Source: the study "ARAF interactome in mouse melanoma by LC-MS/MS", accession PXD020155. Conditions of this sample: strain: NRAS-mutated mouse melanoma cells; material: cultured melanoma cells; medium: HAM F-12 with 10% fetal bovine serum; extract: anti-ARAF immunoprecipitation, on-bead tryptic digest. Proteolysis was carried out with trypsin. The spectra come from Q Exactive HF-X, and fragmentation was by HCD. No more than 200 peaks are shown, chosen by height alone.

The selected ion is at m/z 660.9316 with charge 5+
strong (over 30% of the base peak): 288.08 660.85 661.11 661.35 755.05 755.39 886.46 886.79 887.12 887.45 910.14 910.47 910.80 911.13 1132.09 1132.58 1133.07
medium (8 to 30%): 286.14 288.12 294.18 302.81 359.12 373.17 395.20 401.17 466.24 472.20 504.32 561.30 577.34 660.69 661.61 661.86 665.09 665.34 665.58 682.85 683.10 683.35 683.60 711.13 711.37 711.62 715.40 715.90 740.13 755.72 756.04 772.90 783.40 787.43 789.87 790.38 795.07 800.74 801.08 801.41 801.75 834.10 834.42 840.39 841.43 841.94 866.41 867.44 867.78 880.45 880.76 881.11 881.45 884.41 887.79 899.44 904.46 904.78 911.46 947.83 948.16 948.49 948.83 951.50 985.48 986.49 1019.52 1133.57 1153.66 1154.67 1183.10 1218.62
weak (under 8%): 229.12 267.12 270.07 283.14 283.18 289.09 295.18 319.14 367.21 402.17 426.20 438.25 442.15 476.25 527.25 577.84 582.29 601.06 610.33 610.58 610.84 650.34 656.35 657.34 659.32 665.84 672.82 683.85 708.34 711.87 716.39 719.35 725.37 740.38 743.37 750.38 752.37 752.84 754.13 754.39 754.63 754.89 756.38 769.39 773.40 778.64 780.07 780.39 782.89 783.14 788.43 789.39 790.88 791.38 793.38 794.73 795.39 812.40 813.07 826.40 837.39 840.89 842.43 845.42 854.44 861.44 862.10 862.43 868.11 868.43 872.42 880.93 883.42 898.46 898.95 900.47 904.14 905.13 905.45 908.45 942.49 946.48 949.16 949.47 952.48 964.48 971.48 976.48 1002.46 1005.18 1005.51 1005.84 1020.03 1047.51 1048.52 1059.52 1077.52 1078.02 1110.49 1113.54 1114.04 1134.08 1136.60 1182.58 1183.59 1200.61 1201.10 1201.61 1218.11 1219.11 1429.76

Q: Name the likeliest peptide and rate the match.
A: TADGDLAGTVHPQLQDHDFEPLRPGEPIFK (99%)

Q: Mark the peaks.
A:
294.18 → y2
504.32 → y4
787.43 → y7
1153.66 → y10
577.34 → y10(2+)
1429.76 → y12
715.40 → y12(2+)
772.90 → y13(2+)
841.43 → y14(2+)
561.30 → y14(3+)
898.95 → y15(2+)
1019.52 → y17(2+)
1132.09 → y19(2+)
755.05 → y19(3+)
1200.61 → y20(2+)
800.74 → y20(3+)
867.44 → y22(3+)
886.46 → y23(3+)
910.14 → y24(3+)
947.83 → y25(3+)
1005.18 → y27(3+)
288.12 → b3
442.15 → b5-H2O
883.42 → b10-H2O
657.34 → precursor-H2O(5+)
286.14 → internal-GDL
288.08 → internal-DGD
359.12 → internal-ADGD
395.20 → internal-GTVH
401.17 → internal-DGDL
582.29 → internal-PQLQD
719.35 → internal-PQLQDH
289.09 → internal-DGD isotope
295.18 → y2 isotope
402.17 → internal-DGDL isotope
577.84 → y10(2+) isotope
715.90 → y12(2+) isotope
755.39 → y19(3+) isotope
755.72 → y19(3+) 2nd isotope
773.40 → y13(2+) isotope
788.43 → y7 isotope
801.08 → y20(3+) isotope
801.41 → y20(3+) 2nd isotope
841.94 → y14(2+) isotope
867.78 → y22(3+) isotope
868.11 → y22(3+) 2nd isotope
886.79 → y23(3+) isotope
887.12 → y23(3+) 2nd isotope
887.45 → y23(3+) 3rd isotope
910.47 → y24(3+) isotope
910.80 → y24(3+) 2nd isotope
911.13 → y24(3+) 3rd isotope
948.16 → y25(3+) isotope
948.49 → y25(3+) 2nd isotope
948.83 → y25(3+) 3rd isotope
1005.51 → y27(3+) isotope
1005.84 → y27(3+) 2nd isotope
1020.03 → y17(2+) isotope
1132.58 → y19(2+) isotope
1133.07 → y19(2+) 2nd isotope
1133.57 → y19(2+) 3rd isotope
1154.67 → y10 isotope
1201.10 → y20(2+) isotope
1201.61 → y20(2+) 2nd isotope

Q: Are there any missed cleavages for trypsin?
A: None.

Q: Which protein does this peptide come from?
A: N-acyl-aromatic-L-amino acid amidohydrolase (carboxylate-forming) (Acy3, Q91XE4), residues 233 to 262.

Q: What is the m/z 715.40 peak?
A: m/z 715.40 = y12(2+); the last 12 residues (FEPLRPGEPIFK), charge 2+.